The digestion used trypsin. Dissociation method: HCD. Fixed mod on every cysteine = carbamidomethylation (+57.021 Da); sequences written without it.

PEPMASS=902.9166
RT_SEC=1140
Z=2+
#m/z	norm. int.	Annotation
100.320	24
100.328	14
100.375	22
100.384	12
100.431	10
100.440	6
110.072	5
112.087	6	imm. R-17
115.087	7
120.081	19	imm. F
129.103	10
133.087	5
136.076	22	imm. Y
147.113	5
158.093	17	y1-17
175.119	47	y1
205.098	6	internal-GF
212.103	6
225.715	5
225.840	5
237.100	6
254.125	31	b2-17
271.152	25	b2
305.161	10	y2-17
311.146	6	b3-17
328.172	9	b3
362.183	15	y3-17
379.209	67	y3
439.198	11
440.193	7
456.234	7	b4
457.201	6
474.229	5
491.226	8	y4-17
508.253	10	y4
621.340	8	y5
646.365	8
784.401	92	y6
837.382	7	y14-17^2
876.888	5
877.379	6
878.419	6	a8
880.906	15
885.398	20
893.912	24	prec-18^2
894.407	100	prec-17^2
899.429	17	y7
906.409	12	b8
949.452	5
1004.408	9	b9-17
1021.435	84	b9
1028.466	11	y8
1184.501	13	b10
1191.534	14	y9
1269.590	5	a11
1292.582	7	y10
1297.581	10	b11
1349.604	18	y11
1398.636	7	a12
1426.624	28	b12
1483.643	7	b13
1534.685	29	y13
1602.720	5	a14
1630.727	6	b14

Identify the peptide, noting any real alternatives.
1. NRGQGTYEDYLEGFR 99%

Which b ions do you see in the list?
b2, b3, b4, b8, b9, b10, b11, b12, b13 and b14.

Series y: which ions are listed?
y1, y3, y4, y5, y6, y7, y8, y9, y10, y11 and y13.

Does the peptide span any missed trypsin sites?
1 missed, following R2.

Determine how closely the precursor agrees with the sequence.
Theoretical m/z = 902.9161, thus error = +0.6 ppm.